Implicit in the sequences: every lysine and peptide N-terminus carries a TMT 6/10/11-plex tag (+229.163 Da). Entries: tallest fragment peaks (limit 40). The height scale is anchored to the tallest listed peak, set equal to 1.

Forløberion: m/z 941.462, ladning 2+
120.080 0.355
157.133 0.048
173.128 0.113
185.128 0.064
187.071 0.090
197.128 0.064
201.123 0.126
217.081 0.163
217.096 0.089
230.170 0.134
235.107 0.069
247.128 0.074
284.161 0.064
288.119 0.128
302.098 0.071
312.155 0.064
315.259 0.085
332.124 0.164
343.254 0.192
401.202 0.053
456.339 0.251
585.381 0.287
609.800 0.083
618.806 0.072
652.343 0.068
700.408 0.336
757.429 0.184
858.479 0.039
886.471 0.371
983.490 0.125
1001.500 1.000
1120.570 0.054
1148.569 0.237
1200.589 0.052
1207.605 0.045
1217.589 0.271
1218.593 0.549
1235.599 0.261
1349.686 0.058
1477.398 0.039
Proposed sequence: LLEDGEDFSLTDALD [confident]
Elemental formula: C79[13C]4H129N16[15N]O32; Matched intensity: 81%; Observed mass: 1880.909 Da
Fragment matches:
m/z 1001.500: b7
m/z 886.471: b6
m/z 120.080: F immonium
m/z 700.408: b4
m/z 585.381: b3
m/z 1217.589: b9-H2O
m/z 1235.599: b9
m/z 456.339: b2
m/z 1148.569: b8
m/z 343.254: b1
m/z 757.429: b5
m/z 217.081: internal TD
m/z 230.170: cleaved tag
m/z 288.119: internal TDA
m/z 201.123: internal SL
m/z 983.490: b7-H2O
m/z 173.128: internal SL-CO
m/z 187.071: internal GE
m/z 217.096: internal FS-H2O
m/z 315.259: a1
m/z 247.128: y2
m/z 302.098: internal EDG
m/z 235.107: internal FS
m/z 185.128: internal AL
m/z 1120.570: a8
m/z 401.202: internal LTDA
m/z 157.133: internal AL-CO
m/z 1207.605: a9
m/z 858.479: a6

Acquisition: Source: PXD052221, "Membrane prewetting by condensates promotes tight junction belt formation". Species: Canis lupus familiaris. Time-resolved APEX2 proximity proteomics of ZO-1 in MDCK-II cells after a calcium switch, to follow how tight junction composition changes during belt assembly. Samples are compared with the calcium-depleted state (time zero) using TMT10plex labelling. Conditions of this sample: strain: MDCK-II. The proteins underwent trypsin digestion. Spectrometer: Orbitrap Fusion Lumos.